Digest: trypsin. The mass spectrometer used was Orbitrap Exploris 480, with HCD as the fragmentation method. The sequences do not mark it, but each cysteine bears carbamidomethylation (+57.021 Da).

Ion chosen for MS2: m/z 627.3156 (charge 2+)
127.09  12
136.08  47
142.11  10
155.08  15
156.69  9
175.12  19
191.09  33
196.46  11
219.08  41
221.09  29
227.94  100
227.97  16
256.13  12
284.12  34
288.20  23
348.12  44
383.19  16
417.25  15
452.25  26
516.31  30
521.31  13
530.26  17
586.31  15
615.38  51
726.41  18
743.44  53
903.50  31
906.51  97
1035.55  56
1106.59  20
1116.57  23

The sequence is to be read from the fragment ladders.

The neutral mass is 1252.617 Da for the 2+ precursor at m/z 627.3156.

The y series goes from the C-terminus, and its starting value is water plus a proton (19.018):
y1 175.12: +156.10 = R
y2 288.20: +113.08 = L/I
y3 417.25: +129.05 = E
y4 516.31: +99.06 = V
y5 615.38: +99.07 = V
y6 743.44: +128.06 = Q
y7 906.51: +163.07 = Y
y8 1035.55: +129.04 = E
y9 1106.59: +71.04 = A
Going from the last y ion to the whole peptide (MH+): 147.03 = M(+15.99)

Take a proton (1.007) as the start and read the b series from the N-terminus:
b2 219.08: +218.07 = possibly A + M(+15.99), or M + S (order not shown)
b3 348.12: +129.04 = E

The match is M(+15.99)AEYQVVELR (calculated mass 1252.612 Da). Telling L from I takes more than these masses.

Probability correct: 99%
Fragment ions:
906.51,y7
1035.55,y8
743.44,y6
615.38,y5
136.08,imm(Y)
348.12,b3
219.08,b2
284.12,b3-64
191.09,a2
516.31,y4
288.20,y2
1106.59,y9
175.12,y1
726.41,y6-17
417.25,y3
155.08,b2-64